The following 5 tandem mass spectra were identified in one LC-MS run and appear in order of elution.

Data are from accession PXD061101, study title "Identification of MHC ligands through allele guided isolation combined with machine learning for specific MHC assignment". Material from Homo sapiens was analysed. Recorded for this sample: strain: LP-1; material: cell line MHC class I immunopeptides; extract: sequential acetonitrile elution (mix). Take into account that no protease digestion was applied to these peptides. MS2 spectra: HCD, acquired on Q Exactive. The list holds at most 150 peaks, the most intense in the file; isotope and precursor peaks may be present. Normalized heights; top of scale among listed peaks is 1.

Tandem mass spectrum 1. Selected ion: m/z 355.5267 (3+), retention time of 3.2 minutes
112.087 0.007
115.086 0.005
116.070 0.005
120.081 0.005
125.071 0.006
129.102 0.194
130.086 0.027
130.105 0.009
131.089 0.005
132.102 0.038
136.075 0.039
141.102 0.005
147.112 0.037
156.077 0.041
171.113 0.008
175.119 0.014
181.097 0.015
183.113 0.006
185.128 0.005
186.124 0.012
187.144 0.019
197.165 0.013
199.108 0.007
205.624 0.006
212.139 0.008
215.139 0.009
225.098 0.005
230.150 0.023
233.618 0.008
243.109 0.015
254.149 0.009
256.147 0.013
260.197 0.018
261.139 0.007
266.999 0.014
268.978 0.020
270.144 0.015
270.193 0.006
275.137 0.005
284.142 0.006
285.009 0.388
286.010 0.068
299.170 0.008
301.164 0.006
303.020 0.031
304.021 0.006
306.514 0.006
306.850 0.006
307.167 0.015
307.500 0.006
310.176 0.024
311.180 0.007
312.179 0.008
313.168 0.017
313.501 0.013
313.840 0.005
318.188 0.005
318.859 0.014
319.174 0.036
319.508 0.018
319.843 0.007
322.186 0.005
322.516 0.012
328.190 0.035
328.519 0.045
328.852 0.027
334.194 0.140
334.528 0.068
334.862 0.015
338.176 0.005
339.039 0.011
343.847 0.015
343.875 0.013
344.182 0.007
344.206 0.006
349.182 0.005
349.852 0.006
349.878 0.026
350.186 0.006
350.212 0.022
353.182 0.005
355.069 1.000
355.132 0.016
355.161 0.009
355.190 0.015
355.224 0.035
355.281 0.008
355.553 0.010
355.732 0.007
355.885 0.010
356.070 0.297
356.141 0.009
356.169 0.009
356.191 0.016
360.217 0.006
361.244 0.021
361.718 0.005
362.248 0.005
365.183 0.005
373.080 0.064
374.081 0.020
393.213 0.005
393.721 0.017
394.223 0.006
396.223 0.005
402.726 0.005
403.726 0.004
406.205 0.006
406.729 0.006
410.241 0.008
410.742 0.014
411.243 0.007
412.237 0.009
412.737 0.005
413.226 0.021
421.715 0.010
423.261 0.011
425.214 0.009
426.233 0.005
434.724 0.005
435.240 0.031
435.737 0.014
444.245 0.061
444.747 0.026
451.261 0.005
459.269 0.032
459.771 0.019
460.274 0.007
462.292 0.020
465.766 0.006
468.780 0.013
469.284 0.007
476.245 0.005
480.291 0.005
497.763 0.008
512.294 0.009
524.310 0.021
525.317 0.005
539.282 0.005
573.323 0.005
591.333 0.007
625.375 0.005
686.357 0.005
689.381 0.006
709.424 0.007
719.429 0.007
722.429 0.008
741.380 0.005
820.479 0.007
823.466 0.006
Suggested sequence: M(+15.99)PTKETTKL (90%)
Precursor mass error: -0.1 ppm
Backbone bonds with an ion: 8 of 8
Neutral mass: 1063.558 Da
Assigned peaks:
334.194	precursor-CH4SO³⁺
334.528	precursor-CH4SO³⁺ isotope
132.102	y1
459.269	y8²⁺
361.244	y3
462.292	y4
459.771	y8²⁺ isotope
260.197	y2
334.862	precursor-CH4SO³⁺ 2nd isotope
181.097	b2-CH4SO
410.742	y7²⁺
410.241	b4-CH4SO
719.429	y6
591.333	y5
460.274	y8²⁺ 2nd isotope
411.243	y7²⁺ isotope
820.479	y7
350.186	precursor-NH3³⁺ isotope
349.852	precursor-NH3³⁺
306.514	y8³⁺
306.850	y8³⁺ isotope
360.217	y6²⁺
539.282	b5-CH4SO
573.323	y5-H2O
741.380	b7-CH4SO
362.248	y3 isotope

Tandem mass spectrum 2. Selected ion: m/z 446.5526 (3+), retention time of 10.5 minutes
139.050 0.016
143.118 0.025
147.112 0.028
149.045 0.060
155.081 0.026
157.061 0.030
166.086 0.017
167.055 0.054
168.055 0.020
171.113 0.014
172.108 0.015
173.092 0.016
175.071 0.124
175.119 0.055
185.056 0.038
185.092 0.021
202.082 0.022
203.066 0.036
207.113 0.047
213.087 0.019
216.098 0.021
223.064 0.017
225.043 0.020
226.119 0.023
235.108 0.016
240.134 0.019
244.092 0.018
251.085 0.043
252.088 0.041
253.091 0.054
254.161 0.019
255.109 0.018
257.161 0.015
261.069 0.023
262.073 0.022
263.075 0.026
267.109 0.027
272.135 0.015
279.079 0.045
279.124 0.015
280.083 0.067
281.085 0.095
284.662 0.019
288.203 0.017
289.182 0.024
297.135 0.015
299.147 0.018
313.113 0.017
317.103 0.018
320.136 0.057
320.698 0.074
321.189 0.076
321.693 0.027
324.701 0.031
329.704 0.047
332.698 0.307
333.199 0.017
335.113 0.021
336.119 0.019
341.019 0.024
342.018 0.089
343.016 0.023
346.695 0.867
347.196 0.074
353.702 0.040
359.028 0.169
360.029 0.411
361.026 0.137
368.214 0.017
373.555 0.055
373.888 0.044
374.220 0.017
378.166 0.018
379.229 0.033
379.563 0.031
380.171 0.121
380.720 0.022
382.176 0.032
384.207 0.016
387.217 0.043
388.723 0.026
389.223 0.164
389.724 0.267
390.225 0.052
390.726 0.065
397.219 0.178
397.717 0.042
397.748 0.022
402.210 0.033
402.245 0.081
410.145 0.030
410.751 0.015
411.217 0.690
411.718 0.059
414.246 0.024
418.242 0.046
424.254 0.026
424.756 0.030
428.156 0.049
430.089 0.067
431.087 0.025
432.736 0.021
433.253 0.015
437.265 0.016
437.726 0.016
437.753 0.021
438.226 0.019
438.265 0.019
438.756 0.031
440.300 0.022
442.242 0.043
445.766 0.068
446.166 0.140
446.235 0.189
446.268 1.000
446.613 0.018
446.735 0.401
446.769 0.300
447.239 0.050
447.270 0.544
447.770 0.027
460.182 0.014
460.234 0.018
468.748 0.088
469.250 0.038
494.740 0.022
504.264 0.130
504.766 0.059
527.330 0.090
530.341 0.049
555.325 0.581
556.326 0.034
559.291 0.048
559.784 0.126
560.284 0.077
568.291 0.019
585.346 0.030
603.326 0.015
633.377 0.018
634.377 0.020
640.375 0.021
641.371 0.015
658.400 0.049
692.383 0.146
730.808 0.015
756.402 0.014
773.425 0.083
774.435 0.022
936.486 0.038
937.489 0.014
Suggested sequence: NESAYDQKNIR (90%)
Precursor mass error: -0.9 ppm
Backbone bonds with an ion: 9 of 10
Neutral mass: 1336.636 Da
Assigned peaks:
504.264	y8²⁺
468.748	y7²⁺
773.425	y6
402.245	y3
321.189	y5-NH3²⁺
504.766	y8²⁺ isotope
175.119	y1
530.341	y4
658.400	y5
329.704	y5²⁺
387.217	y6²⁺
936.486	y7
469.250	y7²⁺ isotope
321.693	y5-NH3²⁺ isotope
774.435	y6 isotope
216.098	a2
460.234	y7-NH3²⁺
244.092	b2
313.113	b3-H2O
288.203	y2
257.161	y4-NH3²⁺
756.402	y6-NH3
937.489	y7 isotope

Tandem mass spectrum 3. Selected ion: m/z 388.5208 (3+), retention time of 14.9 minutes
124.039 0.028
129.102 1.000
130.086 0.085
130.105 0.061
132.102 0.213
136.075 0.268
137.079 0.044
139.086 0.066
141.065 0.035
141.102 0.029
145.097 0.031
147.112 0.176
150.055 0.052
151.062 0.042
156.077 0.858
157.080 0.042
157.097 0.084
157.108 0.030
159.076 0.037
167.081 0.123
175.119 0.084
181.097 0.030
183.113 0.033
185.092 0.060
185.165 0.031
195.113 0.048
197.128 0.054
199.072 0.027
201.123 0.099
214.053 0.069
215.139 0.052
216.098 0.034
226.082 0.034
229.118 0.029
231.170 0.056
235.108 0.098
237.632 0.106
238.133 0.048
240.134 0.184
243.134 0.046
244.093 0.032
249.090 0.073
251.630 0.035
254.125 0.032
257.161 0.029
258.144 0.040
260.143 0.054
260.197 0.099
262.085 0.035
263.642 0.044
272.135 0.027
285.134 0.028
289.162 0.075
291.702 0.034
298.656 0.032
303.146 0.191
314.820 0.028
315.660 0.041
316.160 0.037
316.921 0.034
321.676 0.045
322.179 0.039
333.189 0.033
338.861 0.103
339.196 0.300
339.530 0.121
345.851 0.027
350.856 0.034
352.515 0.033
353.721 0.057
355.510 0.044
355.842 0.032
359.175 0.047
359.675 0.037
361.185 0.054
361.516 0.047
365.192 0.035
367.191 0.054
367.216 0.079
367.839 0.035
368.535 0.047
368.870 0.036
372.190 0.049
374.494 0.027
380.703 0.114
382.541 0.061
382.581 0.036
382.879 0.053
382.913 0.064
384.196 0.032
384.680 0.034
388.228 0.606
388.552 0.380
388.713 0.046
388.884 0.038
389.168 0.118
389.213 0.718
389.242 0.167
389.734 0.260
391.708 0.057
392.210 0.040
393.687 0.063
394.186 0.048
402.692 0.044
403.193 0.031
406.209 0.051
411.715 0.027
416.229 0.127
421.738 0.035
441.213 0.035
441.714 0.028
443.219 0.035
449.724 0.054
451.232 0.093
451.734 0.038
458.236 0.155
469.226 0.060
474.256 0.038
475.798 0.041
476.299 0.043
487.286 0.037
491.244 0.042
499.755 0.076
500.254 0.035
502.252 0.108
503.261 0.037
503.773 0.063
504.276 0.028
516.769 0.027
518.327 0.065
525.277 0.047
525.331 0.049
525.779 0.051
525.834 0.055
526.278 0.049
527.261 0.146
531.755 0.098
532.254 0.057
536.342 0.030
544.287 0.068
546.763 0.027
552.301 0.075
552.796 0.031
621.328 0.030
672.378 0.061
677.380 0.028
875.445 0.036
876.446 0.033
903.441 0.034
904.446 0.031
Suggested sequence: TM(+15.99)NEKQLFH (99%)
Precursor mass error: -3.0 ppm
Backbone bonds with an ion: 7 of 8
Neutral mass: 1162.541 Da
Assigned peaks:
156.077	y1
303.146	y2
458.236	y7²⁺
527.261	y4-NH3
416.229	y3
531.755	y8²⁺
499.755	y8-CH4SO²⁺
249.090	b2
544.287	y4
672.378	y5
185.092	b2-CH4SO
532.254	y8²⁺ isotope
367.191	precursor-CH4SO³⁺
449.724	y7-NH3²⁺
372.190	NEK internal
526.278	y4-H2O
157.080	y1 isotope
500.254	y8-CH4SO²⁺ isotope
285.134	y2-H2O

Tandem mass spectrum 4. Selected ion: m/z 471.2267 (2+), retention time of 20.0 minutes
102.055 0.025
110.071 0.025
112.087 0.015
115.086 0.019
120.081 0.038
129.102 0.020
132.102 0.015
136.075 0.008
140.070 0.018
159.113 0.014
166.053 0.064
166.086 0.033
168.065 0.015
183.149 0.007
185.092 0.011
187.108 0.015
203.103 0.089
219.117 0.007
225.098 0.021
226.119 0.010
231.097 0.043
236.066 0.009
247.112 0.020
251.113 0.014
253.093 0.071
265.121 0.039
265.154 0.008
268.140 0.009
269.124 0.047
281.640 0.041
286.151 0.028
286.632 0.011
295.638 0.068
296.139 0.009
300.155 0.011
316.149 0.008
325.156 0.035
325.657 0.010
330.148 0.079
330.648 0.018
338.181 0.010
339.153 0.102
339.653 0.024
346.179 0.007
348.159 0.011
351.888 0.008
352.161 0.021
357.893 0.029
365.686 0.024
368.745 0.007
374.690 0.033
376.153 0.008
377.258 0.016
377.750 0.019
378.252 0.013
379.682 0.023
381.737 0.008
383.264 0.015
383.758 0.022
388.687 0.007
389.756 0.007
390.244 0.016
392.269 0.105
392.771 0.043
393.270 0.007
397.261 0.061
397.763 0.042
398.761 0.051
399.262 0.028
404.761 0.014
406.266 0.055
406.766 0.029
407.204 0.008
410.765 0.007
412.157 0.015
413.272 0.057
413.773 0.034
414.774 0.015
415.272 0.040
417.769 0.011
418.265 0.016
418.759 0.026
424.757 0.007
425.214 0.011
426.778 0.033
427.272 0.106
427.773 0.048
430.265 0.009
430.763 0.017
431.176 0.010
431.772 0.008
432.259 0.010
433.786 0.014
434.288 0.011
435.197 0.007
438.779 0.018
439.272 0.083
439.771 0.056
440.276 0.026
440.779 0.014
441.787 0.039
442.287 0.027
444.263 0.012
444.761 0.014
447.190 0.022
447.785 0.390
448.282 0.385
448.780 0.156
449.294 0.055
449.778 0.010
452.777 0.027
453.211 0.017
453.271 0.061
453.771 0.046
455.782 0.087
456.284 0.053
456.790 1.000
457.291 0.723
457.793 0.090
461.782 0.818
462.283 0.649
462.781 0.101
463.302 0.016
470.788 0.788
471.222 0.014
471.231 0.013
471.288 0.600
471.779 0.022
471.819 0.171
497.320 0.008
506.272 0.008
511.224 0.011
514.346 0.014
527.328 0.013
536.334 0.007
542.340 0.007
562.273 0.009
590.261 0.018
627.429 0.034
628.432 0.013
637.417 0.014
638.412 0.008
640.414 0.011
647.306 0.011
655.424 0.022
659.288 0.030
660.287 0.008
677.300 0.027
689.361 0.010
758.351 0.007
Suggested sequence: DHVTHSVF (90%)
Precursor mass error: -1.5 ppm
Backbone bonds with an ion: 6 of 7
Neutral mass: 940.439 Da
Assigned peaks:
339.153	b6²⁺
330.148	b6-H2O²⁺
253.093	b2
295.638	b5²⁺
120.081	imm(F)
166.086	y1
659.288	b6-H2O
677.300	b6
110.071	imm(H)
339.653	b6²⁺ isotope
379.682	b7-H2O²⁺
352.161	b3
225.098	a2
330.648	b6-H2O²⁺ isotope
453.211	b4
471.231	y4-H2O
286.632	b5-H2O²⁺
425.214	a4
689.361	y6
296.139	b5²⁺ isotope
265.154	y2
660.287	b6-H2O isotope
758.351	b7-H2O
435.197	b4-H2O
388.687	b7²⁺

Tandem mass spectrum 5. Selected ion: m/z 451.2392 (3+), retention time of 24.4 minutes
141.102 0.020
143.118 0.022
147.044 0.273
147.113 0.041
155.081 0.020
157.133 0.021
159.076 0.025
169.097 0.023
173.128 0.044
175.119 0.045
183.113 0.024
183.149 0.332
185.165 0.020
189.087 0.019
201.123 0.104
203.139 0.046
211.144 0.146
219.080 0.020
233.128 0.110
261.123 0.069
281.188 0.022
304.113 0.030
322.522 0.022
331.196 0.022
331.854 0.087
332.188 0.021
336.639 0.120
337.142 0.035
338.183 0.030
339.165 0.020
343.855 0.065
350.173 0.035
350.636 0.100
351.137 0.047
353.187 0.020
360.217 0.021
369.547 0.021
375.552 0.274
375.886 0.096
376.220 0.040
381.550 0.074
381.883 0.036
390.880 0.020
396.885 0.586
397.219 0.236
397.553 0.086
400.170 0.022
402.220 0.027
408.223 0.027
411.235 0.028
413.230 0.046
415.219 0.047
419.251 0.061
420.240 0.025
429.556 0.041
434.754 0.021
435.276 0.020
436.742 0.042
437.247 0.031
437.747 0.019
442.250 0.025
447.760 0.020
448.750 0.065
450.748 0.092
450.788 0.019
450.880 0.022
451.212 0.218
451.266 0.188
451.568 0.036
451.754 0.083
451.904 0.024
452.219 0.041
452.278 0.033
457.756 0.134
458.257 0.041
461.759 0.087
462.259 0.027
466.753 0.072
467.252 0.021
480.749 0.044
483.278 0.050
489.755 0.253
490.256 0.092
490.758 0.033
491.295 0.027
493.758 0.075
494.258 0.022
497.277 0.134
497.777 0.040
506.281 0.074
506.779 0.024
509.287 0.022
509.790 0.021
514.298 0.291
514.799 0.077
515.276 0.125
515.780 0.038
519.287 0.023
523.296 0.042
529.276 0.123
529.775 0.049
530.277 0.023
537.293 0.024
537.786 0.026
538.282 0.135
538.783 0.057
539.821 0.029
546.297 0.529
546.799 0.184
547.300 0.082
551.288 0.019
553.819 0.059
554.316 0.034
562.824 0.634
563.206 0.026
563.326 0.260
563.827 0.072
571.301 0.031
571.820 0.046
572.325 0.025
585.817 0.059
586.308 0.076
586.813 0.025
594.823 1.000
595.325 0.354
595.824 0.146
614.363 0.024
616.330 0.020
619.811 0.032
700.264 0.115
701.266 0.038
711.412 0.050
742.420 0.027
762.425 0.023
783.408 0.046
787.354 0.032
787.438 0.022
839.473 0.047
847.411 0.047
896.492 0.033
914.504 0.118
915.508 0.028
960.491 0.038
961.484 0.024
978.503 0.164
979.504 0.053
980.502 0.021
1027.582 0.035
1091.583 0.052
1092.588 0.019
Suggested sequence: YPLSERKQM(+15.99)AL (99%)
Precursor mass error: -0.6 ppm
Backbone bonds with an ion: 6 of 10
Neutral mass: 1350.696 Da
Assigned peaks:
594.823	y10²⁺
562.824	y10-CH4SO²⁺
396.885	y10³⁺
546.297	y9²⁺
595.325	y10²⁺ isotope
514.298	y9-CH4SO²⁺
563.326	y10-CH4SO²⁺ isotope
489.755	y8²⁺
397.219	y10³⁺ isotope
546.799	y9²⁺ isotope
978.503	y8
595.824	y10²⁺ 2nd isotope
457.756	y8-CH4SO²⁺
914.504	y8-CH4SO
233.128	a2
490.256	y8²⁺ isotope
397.553	y10³⁺ 2nd isotope
547.300	y9²⁺ 2nd isotope
514.799	y9-CH4SO²⁺ isotope
586.308	y10-NH3²⁺
563.827	y10-CH4SO²⁺ 2nd isotope
261.123	b2
585.817	y10-H2O²⁺
979.504	y8 isotope
1091.583	y9
711.412	PLSERK internal
203.139	y2
480.749	y8-H2O²⁺
458.257	y8-CH4SO²⁺ isotope
960.491	y8-H2O
350.173	y3
1027.582	y9-CH4SO
490.758	y8²⁺ 2nd isotope
915.508	y8-CH4SO isotope
537.786	y9-NH3²⁺
586.813	y10-NH3²⁺ isotope
537.293	y9-H2O²⁺
762.425	y6
980.502	y8 2nd isotope
1092.588	y9 isotope